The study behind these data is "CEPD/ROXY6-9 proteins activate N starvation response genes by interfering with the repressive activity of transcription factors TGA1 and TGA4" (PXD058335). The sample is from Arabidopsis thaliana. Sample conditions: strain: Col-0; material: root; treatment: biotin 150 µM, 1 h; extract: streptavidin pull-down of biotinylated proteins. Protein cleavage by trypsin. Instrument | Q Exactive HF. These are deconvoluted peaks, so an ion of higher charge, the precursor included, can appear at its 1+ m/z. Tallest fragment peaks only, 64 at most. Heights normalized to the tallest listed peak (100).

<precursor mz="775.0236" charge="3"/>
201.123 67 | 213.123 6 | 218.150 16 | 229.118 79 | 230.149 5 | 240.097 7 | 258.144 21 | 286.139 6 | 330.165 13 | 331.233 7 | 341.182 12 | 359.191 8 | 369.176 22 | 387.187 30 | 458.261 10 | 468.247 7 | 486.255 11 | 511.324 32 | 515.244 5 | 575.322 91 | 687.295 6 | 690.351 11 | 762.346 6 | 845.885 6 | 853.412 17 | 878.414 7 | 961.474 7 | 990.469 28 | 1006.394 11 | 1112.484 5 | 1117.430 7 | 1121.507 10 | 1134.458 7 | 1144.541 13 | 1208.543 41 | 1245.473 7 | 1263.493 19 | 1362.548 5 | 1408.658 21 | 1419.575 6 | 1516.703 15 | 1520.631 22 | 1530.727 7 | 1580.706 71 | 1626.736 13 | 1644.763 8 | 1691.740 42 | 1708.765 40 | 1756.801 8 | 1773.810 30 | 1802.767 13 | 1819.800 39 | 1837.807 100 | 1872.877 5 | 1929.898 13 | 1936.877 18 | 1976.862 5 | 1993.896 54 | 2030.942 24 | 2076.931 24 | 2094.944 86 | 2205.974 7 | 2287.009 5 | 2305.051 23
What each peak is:
201.12,a2
218.15,y2
229.12,b2
258.14,int. TGV
286.14,int. GVE
330.17,b3
331.23,y3
359.19,a4
369.18,b4-H2O
387.19,b4
458.26,a5
468.25,b5-H2O
486.26,b5
511.32,y5-CH4SO
575.32,y5
690.35,y6
762.35,y13++
845.89,y15-H2O++
853.41,y7
990.47,y8
1121.51,y9
1144.54,y10-CH4SO
1208.54,y10
1408.66,y12
1516.70,y14-CH4SO
1580.71,y14
1644.76,y15-CH4SO
1691.74,y15-NH3
1708.77,y15
1773.81,y16-CH4SO
1819.80,y16-H2O
1837.81,y16
1872.88,y17-CH4SO
1929.90,y18-CH4SO
1936.88,y17
1976.86,y18-NH3
1993.90,y18
2030.94,y19-CH4SO
2076.93,y19-H2O
2094.94,y19
2205.97,y20-H2O
Likeliest peptide: VETGVEQGDTVSMHYDPM[+15.9949]IAK [secure, 99%]
Mods: oxidation on M18 | Chemical formula: C98H155N25O36S2 | Monoisotopic mass: 2322.0508 Da | Neutral mass: 2322.049 Da | Order not fixed by the main ion series: V1-E2, T10-V11, P17-M18, A20-K21